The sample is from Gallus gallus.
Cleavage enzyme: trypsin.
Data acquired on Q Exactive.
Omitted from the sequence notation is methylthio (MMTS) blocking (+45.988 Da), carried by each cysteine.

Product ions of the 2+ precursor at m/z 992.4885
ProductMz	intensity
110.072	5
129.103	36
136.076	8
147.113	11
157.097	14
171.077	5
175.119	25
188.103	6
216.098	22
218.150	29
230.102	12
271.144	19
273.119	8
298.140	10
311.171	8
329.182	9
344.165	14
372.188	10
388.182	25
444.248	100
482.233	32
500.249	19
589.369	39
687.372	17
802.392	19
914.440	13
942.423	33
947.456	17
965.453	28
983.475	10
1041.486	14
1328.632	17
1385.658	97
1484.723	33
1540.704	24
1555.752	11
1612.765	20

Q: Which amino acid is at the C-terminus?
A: K, that is, lysine.

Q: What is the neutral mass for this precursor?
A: The value is 1982.962 Da, the product of (m/z − 1.00728) and 2.

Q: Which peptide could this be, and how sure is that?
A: GVNTGAVGSYIYDKDPEAK (very high)

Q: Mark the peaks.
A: {"129.103": "a2", "136.076": "imm. Y", "147.113": "y1", "157.097": "b2", "188.103": "internal NT-28", "216.098": "internal NT", "218.150": "y2", "271.144": "b3", "273.119": "internal NTG", "298.140": "internal PEA", "329.182": "y3-18", "372.188": "b4", "444.248": "y4", "482.233": "b6-18", "500.249": "b6", "687.372": "y6", "802.392": "y7", "914.440": "y17^2+", "947.456": "y8-18", "965.453": "y8", "983.475": "precursor-18^2+", "1328.632": "y11", "1385.658": "y12", "1484.723": "y13", "1540.704": "b15", "1555.752": "y14", "1612.765": "y15"}

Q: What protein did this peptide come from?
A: Cysteine-rich protein 2 (CRIP2, A0A8V0YI95), residues 219 to 237.